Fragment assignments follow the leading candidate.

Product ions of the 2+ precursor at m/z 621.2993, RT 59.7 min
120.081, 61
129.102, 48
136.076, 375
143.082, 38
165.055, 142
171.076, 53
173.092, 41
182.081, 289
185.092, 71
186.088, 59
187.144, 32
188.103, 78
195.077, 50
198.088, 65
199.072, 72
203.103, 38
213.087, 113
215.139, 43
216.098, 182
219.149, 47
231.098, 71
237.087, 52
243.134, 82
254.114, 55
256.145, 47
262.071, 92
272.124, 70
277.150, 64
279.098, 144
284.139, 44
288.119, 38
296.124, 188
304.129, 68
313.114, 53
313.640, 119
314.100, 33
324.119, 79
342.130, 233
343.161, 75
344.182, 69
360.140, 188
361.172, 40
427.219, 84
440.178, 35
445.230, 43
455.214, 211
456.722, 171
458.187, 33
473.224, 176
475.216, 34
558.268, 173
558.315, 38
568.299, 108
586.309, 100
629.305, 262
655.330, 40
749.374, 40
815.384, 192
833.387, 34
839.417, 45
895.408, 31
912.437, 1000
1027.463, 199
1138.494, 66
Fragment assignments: 182.081 -> y1 +Y, 296.124 -> y2 +N, 231.098 -> b2 +ET, 360.140 -> b3 +E, 473.224 -> b4 +L, 586.309 -> b5 +I, 279.098 -> y2-NH3, 213.087 -> b2-H2O, 342.130 -> b3-H2O, 455.214 -> b4-H2O, 568.299 -> b5-H2O, 655.330 -> b6-H2O, 203.103 -> a2, 445.230 -> a4, 558.315 -> a5, 344.182 -> int. TEL, 361.172 -> int. STTA, 136.076 -> imm(Y)
Shortlist:
1. ETELISTTANY - confident, 99%
PTMs: none
Molecular formula: C53H84N12O22
Mass error: +1.4 ppm
Cleavages seen: 6 of 10
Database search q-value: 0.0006
Taxon: Homo sapiens
Observed mass: 1240.584 Da
Probably mixed in: NTDPWAGYRY/2 at m/z 621.78, with 216.098 -> b2, 558.268 -> y4, 629.305 -> y5, 815.384 -> y6, 912.437 -> y7, 1027.463 -> y8

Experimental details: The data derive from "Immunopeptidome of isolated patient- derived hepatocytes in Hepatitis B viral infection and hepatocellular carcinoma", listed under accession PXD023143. Sample origin: Homo sapiens. A protease was not used on the sample before the peptides were measured. The instrument was Orbitrap Fusion Lumos, and the fragmentation method was HCD.